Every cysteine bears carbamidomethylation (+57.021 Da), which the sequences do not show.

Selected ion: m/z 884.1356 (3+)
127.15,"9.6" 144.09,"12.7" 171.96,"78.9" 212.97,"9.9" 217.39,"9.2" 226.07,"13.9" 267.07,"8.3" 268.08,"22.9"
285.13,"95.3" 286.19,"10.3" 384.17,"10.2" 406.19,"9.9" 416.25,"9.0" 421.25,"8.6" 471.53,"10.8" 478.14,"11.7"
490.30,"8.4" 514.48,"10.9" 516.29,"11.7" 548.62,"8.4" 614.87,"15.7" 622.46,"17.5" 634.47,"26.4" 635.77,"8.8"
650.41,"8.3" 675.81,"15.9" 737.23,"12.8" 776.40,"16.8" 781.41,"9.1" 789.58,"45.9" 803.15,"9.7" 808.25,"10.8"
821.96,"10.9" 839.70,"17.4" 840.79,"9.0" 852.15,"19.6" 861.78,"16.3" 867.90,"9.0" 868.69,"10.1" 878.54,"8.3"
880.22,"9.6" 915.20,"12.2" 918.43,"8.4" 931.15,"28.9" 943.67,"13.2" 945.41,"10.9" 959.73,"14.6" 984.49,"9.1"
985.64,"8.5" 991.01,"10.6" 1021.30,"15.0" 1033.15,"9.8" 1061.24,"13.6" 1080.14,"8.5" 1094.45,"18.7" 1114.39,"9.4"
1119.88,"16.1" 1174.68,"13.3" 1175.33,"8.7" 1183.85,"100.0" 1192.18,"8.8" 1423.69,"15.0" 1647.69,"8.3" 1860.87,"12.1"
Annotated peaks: {"y7": 776.40, "y13": 1423.69, "y17": 1860.87, "y17^2": 931.15, "y18^2": 959.73, "y19^2": 1033.15, "y22^2": 1183.85, "y22^3": 789.58, "b2": 171.96, "b3": 285.13, "b11": 1114.39, "b16": 1647.69, "y22-18^2": 1174.68, "b3-18": 267.07, "b3-17": 268.08, "b5-18": 421.25, "a2": 144.09}
Peptide: NGIPGFFGPVQISDAFNLDLTATKK (prob. 90%)
Molecular formula: C122H188N30O36 | Monoisotopic mass: 2649.3803 Da | Share of listed intensity explained: 48% | Order not fixed by the main ion series: N1-G2, P4-F6, P9-Q11, S13-F16, N17-L18, D19-K25

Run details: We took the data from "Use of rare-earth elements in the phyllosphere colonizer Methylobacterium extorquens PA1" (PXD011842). organism=Methylorubrum extorquens PA1. Recorded for this sample: strain: PA1; material: bacterial cells. Digested with trypsin. Data were collected with HCD fragmentation on Orbitrap Fusion. MS2 resolution: low (0.5 m/z tolerance).